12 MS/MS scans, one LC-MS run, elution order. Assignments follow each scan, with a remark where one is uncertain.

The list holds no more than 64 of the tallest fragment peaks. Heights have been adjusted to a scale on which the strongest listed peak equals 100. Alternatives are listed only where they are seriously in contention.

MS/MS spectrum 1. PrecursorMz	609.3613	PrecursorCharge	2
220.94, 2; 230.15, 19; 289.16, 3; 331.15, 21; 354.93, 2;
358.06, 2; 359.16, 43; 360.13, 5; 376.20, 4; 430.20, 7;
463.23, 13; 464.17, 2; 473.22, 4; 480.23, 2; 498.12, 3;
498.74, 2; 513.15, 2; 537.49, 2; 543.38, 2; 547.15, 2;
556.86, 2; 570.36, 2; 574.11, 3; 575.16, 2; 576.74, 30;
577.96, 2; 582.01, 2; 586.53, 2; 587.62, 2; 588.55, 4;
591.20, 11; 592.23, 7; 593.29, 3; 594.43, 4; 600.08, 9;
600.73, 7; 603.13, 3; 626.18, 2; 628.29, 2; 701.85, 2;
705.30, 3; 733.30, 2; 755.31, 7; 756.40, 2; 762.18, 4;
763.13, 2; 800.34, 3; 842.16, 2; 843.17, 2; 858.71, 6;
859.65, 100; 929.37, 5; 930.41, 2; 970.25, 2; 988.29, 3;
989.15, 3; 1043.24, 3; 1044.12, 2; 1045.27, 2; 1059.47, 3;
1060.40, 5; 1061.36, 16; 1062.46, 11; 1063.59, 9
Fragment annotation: 331.15 is a1; 359.16 is b1; 360.13 is b1 M+1; 376.20 is y1; 430.20 is y6²⁺; 463.23 is y2; 464.17 is y2 M+1; 513.15 is b3; 600.08 is parent-H2O²⁺; 626.18 is b4; 705.30 is y4; 755.31 is b5; 756.40 is b5 M+1; 859.65 is y6
Suggested sequence: [+229.1629]-EPGLESK[+229.1629] (confidence 0.99)
Share of listed intensity explained: 50%
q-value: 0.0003
Protein: Myosin phosphatase Rho-interacting protein (MPRIP, Q6WCQ1)
Taxon: Homo sapiens

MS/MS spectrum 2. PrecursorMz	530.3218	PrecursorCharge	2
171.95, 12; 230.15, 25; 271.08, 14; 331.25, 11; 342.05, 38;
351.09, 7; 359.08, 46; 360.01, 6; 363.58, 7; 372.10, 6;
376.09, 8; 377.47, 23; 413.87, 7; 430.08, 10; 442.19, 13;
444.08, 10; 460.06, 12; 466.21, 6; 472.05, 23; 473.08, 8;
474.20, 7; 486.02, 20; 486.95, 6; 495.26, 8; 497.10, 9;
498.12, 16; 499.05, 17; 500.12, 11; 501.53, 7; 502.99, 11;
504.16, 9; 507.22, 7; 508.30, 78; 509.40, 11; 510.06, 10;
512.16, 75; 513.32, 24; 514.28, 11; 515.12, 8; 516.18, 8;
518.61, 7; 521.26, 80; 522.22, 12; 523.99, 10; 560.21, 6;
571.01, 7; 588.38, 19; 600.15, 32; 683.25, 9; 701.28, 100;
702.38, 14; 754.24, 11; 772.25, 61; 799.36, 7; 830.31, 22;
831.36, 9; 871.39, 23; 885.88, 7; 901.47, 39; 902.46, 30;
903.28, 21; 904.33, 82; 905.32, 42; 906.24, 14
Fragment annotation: 271.08 is y2-NH3; 342.05 is y3-NH3 or y6-H2O²⁺; 351.09 is y6²⁺; 359.08 is y3 or b1; 444.08 is a2; 460.06 is y4; 472.05 is b2; 473.08 is b2 M+1; 521.26 is parent-H2O²⁺; 600.15 is b3; 683.25 is b4-H2O or y6-H2O; 701.28 is y6; 702.38 is y6 M+1; 754.24 is b5-H2O; 772.25 is b5
Suggested sequence: [+229.1629]-ELQTALR (confidence 0.65); or [+229.1629]-EIQTALR (confidence 0.25)
The I/L forms fit the peaks equally well.

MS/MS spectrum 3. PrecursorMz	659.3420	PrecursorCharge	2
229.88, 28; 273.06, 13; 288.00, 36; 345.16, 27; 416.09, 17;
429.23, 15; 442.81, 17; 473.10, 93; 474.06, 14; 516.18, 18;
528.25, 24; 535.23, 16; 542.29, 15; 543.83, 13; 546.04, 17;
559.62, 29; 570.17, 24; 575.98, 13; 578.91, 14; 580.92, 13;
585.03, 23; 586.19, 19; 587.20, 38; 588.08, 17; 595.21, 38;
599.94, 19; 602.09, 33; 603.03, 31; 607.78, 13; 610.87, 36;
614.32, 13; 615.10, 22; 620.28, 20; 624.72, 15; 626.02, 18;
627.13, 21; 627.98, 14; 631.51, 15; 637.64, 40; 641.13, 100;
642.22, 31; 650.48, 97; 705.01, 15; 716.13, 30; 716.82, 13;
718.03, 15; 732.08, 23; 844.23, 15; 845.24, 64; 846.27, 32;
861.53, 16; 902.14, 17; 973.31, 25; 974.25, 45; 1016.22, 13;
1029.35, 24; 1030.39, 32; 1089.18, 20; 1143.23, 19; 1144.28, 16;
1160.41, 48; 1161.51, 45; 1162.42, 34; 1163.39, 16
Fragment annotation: 288.00 is y2; 345.16 is b1; 416.09 is b2; 473.10 is y4; 474.06 is y4 M+1; 570.17 is y5-H2O; 602.09 is b3; 650.48 is parent-H2O²⁺; 716.13 is y6; 845.24 is b5; 846.27 is b5 M+1; 902.14 is y7; 973.31 is y8; 1030.39 is b7; 1143.23 is b8; 1144.28 is b8 M+1
Suggested sequence: [+229.1629]-DAWQDNALR (confidence 0.99)
Share of listed intensity explained: 34%
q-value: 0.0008
Protein: Microtubule-actin cross-linking factor 1, isoforms 1/2/3/4/5 (MACF1, Q9UPN3)
Taxon: Homo sapiens

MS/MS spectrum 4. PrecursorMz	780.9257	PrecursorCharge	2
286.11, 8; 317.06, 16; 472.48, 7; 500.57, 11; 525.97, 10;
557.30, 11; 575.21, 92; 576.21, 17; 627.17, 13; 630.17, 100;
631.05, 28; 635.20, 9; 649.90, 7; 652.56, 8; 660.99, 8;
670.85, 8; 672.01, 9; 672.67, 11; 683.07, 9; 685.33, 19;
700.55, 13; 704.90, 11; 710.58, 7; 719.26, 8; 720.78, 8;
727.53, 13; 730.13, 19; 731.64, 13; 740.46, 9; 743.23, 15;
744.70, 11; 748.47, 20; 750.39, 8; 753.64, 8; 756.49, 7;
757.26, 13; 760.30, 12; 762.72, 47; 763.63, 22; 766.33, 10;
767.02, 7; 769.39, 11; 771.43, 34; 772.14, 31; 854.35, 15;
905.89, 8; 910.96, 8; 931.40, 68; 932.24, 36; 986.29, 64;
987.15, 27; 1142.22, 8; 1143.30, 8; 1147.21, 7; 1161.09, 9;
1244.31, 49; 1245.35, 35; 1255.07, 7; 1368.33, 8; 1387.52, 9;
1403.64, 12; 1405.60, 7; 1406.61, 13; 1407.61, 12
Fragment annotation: 317.06 is b1; 575.21 is y5; 576.21 is y5 M+1; 630.17 is b4; 631.05 is b4 M+1; 743.23 is b5; 771.43 is parent-H2O²⁺; 854.35 is b6-NH3; 931.40 is y8; 932.24 is y8 M+1; 986.29 is b7; 987.15 is b7 M+1; 1143.30 is b9-NH3
Suggested sequence: [+229.1629]-SPTDIQDSSIIR (confidence 0.90)
Share of listed intensity explained: 45%
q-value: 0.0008
Protein: Rho-related BTB domain-containing protein 3 (RHOBTB3, O94955)
Taxon: Homo sapiens

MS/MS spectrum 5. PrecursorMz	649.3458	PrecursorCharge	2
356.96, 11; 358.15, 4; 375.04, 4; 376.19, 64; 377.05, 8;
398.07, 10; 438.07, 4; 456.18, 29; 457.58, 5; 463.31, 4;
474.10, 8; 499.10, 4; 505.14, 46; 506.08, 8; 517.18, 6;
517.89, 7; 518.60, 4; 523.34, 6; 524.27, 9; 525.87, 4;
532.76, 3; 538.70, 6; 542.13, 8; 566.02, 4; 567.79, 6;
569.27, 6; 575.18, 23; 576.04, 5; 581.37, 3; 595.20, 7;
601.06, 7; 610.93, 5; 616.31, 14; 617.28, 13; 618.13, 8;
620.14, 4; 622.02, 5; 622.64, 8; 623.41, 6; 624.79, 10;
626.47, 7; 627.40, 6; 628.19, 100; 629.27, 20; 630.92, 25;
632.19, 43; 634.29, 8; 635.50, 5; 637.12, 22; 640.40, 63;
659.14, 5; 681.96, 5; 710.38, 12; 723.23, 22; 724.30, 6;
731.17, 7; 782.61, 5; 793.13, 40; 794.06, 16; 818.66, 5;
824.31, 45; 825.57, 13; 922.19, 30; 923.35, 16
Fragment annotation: 356.96 is b4-H2O; 375.04 is b4; 376.19 is y1; 377.05 is y1 M+1; 474.10 is b5; 505.14 is y2; 506.08 is y2 M+1; 575.18 is b6; 576.04 is b6 M+1; 628.19 is b7-H2O; 629.27 is b7-H2O M+1; 634.29 is y3-H2O; 640.40 is parent-H2O²⁺; 723.23 is y4; 724.30 is y4 M+1; 793.13 is b8; 794.06 is b8 M+1; 824.31 is y5; 922.19 is b9; 923.35 is y6
Suggested sequence: [+42.0106]-SSASVTAFEK[+229.1629] (confidence 0.99)
Share of listed intensity explained: 59%
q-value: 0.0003
Protein: HAUS augmin-like complex subunit 6 (HAUS6, Q7Z4H7)
Taxon: Homo sapiens

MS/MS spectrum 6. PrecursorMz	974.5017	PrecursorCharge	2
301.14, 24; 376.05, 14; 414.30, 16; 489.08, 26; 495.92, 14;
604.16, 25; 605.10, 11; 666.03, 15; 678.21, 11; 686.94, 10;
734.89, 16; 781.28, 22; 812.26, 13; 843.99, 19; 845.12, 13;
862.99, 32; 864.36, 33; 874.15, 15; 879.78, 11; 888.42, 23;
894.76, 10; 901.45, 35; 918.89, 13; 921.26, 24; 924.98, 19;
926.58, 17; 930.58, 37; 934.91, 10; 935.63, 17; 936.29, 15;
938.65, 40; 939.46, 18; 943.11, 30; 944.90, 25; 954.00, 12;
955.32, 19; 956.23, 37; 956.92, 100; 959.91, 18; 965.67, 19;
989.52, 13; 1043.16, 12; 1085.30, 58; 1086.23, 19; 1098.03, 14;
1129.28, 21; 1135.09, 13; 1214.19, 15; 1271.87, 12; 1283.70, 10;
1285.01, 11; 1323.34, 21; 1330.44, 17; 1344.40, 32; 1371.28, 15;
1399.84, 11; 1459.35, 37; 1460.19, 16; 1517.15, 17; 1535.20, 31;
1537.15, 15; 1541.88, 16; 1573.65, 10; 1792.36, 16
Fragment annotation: 301.14 is b1; 376.05 is y1; 414.30 is b2; 489.08 is y2; 604.16 is y3; 605.10 is y3 M+1; 678.21 is b4; 862.99 is y6; 1085.30 is b7; 1086.23 is b7 M+1; 1344.40 is b10; 1371.28 is y10; 1459.35 is b11; 1460.19 is b11 M+1
Suggested sequence: [+229.1629]-ALYTYEDGSDDLK[+229.1629] (confidence 0.99)
Share of listed intensity explained: 25%
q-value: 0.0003
Protein: Drebrin (DBN1, Q16643)
Taxon: Homo sapiens

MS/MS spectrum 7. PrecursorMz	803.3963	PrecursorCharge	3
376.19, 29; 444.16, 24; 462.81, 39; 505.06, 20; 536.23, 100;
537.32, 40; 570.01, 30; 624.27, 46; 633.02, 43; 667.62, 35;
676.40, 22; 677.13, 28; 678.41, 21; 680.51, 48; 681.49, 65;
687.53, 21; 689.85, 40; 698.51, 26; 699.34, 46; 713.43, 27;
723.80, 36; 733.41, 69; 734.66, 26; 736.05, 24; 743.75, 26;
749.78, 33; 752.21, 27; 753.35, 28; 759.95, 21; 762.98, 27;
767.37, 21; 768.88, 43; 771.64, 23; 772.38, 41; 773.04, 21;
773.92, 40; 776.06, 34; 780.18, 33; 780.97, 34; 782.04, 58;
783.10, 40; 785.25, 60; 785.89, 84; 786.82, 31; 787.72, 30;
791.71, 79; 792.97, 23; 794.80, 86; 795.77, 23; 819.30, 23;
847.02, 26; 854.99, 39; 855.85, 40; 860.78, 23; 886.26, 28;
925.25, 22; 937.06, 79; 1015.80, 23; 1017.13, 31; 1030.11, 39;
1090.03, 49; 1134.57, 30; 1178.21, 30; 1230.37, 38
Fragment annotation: 376.19 is y1; 536.23 is y2; 537.32 is y2 M+1; 633.02 is b9²⁺; 689.85 is b10²⁺; 699.34 is y3; 733.41 is b11²⁺; 855.85 is b13²⁺; 886.26 is b6; 925.25 is y5-H2O; 937.06 is b14²⁺; 1017.13 is b15²⁺; 1030.11 is y6; 1230.37 is y8
Suggested sequence: [+229.1629]-VQDSNLEYSLSDEYC[+57.0215]K[+229.1629] (confidence 0.90)
Share of listed intensity explained: 27%
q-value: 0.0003
Protein: Dedicator of cytokinesis protein 11 (DOCK11, Q5JSL3)
Taxon: Homo sapiens

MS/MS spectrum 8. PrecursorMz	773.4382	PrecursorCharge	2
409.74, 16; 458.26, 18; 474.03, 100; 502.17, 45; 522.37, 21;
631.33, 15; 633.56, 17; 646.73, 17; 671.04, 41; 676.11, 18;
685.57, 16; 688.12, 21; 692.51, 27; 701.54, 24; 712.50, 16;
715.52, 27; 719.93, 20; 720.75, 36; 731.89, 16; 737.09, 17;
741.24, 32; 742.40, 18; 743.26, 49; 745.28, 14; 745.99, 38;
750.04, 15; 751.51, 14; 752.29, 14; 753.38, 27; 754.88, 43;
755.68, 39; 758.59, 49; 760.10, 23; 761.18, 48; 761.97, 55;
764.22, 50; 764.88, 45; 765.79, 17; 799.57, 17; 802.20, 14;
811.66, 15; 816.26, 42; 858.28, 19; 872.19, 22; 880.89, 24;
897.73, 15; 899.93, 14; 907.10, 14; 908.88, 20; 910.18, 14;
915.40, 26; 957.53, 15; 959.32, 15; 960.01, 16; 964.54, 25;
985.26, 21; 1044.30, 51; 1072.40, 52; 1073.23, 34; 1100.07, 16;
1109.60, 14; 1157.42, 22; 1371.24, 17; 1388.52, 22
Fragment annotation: 474.03 is b2; 502.17 is y4; 631.33 is y5; 688.12 is b4; 764.22 is parent-H2O²⁺; 816.26 is b5; 858.28 is y7; 915.40 is b6; 959.32 is y8; 1044.30 is b7; 1072.40 is y9; 1073.23 is y9 M+1; 1157.42 is b8
Suggested sequence: [+229.1629]-EDLTQVELLTR (confidence 0.99)
Share of listed intensity explained: 29%
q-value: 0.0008
Protein: Centrosomal protein of 192 kDa (CEP192, Q8TEP8)
Taxon: Homo sapiens

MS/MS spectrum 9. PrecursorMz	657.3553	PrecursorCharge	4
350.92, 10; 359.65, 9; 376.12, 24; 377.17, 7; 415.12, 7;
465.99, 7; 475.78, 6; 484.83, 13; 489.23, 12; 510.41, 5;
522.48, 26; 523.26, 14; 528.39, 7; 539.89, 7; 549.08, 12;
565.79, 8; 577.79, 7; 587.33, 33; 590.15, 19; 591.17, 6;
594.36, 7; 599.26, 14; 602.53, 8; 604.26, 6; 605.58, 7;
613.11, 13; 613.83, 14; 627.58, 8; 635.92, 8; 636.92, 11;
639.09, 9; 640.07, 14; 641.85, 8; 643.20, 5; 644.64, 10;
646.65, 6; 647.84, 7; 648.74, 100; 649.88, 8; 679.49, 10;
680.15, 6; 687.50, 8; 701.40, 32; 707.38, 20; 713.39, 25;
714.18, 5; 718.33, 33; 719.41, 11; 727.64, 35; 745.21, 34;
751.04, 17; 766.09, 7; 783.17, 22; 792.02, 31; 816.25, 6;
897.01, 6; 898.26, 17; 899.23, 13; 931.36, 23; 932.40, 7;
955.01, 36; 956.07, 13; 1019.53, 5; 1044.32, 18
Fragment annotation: 359.65 is y4²⁺; 376.12 is y1; 377.17 is y1 M+1; 484.83 is y6²⁺; 489.23 is y2; 587.33 is b8²⁺; 590.15 is y3; 591.17 is y3 M+1; 701.40 is b10²⁺; 718.33 is y4; 719.41 is y4 M+1; 727.64 is y10²⁺; 792.02 is y11²⁺; 816.25 is b5; 898.26 is b13²⁺; 931.36 is b6; 932.40 is b6 M+1; 955.01 is b14²⁺; 1044.32 is b7
Suggested sequence: [+229.1629]-LENTEDIEEVEQHIQTIK[+229.1629] (confidence 0.99)
Share of listed intensity explained: 40%
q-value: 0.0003
Protein: Lysosomal cobalamin transport escort protein LMBD1 (LMBRD1, Q9NUN5)
Taxon: Homo sapiens

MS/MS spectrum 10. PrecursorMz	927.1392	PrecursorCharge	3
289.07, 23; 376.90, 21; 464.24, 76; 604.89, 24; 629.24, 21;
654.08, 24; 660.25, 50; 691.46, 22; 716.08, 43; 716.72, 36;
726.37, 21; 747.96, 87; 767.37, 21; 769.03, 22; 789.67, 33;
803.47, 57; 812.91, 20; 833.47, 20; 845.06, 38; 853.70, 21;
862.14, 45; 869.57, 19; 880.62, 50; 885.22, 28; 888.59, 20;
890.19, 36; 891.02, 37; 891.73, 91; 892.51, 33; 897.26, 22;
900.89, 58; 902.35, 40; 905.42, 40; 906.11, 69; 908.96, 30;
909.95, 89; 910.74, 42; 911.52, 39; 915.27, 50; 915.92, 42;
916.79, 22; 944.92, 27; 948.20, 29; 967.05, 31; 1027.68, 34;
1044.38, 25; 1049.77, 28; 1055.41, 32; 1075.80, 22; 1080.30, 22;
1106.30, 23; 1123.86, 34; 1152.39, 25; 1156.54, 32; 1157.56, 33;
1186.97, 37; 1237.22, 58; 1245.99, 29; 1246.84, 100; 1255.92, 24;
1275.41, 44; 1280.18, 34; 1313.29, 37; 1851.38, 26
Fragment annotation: 289.07 is y3; 464.24 is b2; 629.24 is y6; 660.25 is b4; 716.08 is y7; 747.96 is b12²⁺; 803.47 is b13-H2O²⁺; 869.57 is b14²⁺; 944.92 is y17²⁺; 1075.80 is b18²⁺; 1156.54 is y11; 1237.22 is b21-H2O²⁺; 1245.99 is b21²⁺
Suggested sequence: [+229.1629]-AYPVSGSPEYLTEDLPDSIQVGGR (confidence 0.90)
Share of listed intensity explained: 23%
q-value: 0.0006
Protein: PHD finger protein 3 (PHF3, Q92576)
Taxon: Homo sapiens

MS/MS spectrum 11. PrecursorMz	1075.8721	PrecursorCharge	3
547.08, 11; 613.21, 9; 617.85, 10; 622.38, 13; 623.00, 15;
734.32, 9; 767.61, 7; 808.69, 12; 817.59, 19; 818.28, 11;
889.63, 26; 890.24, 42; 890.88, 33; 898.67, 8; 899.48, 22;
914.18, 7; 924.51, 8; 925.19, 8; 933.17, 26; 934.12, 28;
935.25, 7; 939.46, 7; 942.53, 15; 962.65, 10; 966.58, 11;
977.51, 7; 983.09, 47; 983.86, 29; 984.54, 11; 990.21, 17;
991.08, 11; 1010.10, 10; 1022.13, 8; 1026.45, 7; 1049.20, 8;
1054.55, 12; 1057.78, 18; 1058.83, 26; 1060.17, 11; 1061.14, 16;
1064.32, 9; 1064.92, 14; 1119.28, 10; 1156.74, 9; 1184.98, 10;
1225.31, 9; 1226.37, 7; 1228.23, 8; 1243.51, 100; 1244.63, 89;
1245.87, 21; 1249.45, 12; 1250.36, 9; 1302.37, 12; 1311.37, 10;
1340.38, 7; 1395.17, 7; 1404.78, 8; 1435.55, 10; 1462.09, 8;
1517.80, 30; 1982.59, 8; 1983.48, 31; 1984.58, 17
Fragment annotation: 547.08 is y5; 622.38 is y13²⁺; 898.67 is b13²⁺; 914.18 is b6; 933.17 is y9; 942.53 is b14²⁺; 962.65 is y19²⁺; 983.09 is b15-H2O²⁺; 990.21 is y10; 991.08 is y10 M+1; 1061.14 is b7; 1156.74 is y22²⁺; 1225.31 is y13-H2O; 1243.51 is y13; 1244.63 is y13 M+1; 1302.37 is b9; 1340.38 is b23²⁺; 1982.59 is b15
Suggested sequence: [+229.1629]-EEEPAEFQIDDTYSVPGVGTVVSGTTLR (confidence 0.90)
Share of listed intensity explained: 39%
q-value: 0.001
Protein: GTP-binding protein 1 (GTPBP1, O00178)
Taxon: Homo sapiens

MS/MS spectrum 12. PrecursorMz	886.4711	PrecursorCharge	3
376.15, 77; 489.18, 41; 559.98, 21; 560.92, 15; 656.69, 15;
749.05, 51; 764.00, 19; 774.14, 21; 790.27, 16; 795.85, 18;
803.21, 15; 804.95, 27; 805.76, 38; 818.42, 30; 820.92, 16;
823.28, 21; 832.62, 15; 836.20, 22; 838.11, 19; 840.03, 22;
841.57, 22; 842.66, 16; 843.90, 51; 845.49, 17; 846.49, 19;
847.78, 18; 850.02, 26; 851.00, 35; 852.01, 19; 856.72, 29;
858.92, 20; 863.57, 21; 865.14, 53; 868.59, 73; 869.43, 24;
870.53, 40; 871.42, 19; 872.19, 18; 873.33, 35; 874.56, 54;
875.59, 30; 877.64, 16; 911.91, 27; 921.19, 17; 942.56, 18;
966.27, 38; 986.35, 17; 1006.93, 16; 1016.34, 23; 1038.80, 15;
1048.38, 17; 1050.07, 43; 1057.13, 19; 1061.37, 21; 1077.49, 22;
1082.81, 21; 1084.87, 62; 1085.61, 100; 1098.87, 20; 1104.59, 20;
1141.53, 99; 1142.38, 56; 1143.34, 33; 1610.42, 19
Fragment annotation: 376.15 is y1; 489.18 is y2; 749.05 is b10²⁺; 805.76 is b11²⁺; 818.42 is y5; 840.03 is y12²⁺; 1048.38 is y7; 1084.87 is b16²⁺; 1141.53 is b17²⁺
Suggested sequence: [+229.1629]-EFQSEEYLQIITEEEALK[+229.1629] (confidence 0.90)
Share of listed intensity explained: 23%
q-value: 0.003
Protein: DNA topoisomerase 2-binding protein 1 (TOPBP1, Q92547)
Taxon: Homo sapiens

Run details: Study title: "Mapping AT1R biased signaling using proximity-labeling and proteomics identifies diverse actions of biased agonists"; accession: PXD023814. The material is from Homo sapiens. Doxycycline-induced AT1R-APEX cells, biotin-phenol/H2O2 labeling, TCA precipitation, streptavidin enrichment, LysC/trypsin on-bead digestion, SL-TMT labeling and pooling, Sep-Pak C18; Orbitrap Fusion / Fusion Lumos LC-MS/MS. Sample conditions: material: cells (streptavidin-enriched proximity-labeled proteins); genotype: doxycycline-inducible AT1R-APEX overexpression; extract: biotin-streptavidin enrichment; method: TMT multiplexed labeling, Orbitrap. The peptides come from proteins digested with trypsin. Tandem mass spectra were obtained by CID. Expect fragment mass errors of up to 0.5 m/z.